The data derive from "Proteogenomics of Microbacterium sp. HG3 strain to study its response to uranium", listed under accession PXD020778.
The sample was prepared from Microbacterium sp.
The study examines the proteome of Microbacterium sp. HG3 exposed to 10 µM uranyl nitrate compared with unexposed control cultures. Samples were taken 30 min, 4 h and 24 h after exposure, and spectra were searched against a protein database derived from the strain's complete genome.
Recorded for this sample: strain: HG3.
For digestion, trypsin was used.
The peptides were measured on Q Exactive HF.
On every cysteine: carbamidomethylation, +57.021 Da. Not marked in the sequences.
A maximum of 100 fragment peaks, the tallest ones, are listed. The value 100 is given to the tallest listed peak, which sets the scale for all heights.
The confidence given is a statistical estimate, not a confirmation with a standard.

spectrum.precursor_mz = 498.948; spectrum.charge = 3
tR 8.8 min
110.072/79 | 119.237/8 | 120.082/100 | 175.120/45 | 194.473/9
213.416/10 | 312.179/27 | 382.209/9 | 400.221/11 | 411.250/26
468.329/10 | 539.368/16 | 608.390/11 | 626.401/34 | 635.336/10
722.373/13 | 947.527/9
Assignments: immonium H at 110.072, immonium F at 120.082, y1 at 175.120, y2 at 312.179, y3 at 411.250, b4 at 468.329, b5 at 539.368, b6-H2O at 608.390, b6 at 626.401, y5 at 635.336, y6 at 722.373, b9 at 947.527
Matches:
* RVIVASFSSHVHR	almost certain
Modified residues: none; Elemental formula: C66H107N23O17; Theoretical neutral mass: 1493.8215 Da; Share of listed intensity explained: 89%; Cleavages seen: 9 of 12; Order not shown by the fragments: R1-V4